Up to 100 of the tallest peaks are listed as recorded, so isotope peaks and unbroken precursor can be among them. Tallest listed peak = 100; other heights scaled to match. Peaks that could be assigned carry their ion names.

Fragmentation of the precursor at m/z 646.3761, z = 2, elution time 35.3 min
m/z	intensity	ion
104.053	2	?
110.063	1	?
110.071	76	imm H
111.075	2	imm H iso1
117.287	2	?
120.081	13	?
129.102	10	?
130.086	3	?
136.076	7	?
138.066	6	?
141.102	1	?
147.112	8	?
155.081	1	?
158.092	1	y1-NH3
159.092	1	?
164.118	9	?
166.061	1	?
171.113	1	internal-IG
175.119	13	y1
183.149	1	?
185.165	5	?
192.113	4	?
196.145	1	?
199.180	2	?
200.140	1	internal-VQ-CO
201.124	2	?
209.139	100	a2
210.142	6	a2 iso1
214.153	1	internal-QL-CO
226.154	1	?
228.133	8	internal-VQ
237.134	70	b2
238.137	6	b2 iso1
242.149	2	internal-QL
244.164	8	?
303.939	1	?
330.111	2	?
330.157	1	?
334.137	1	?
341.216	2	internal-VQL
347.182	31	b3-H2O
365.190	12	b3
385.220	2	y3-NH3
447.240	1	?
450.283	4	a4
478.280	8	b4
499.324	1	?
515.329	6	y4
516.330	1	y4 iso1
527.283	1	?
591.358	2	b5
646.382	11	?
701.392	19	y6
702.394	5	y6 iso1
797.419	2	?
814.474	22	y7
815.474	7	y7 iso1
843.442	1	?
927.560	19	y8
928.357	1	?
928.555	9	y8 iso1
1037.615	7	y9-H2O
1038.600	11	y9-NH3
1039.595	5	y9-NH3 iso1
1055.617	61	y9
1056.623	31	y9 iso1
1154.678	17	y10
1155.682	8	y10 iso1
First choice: HVQLIGEINLR
Conf.: uncertain, 50%
Alternative assignments: HVQIIGEINLR [uncertain, 50%]
Mass alone cannot separate the I and L versions.

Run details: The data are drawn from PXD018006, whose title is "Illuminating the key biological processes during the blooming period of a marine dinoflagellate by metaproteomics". Sample origin: Prorocentrum donghaiense. The sample: material: cells (field phytoplankton); setting: coastal sea, dinoflagellate bloom area; extract: tryptic peptides, high-pH reversed-phase fraction. Enzyme: trypsin. Instrument: Q Exactive HF; fragmentation: HCD.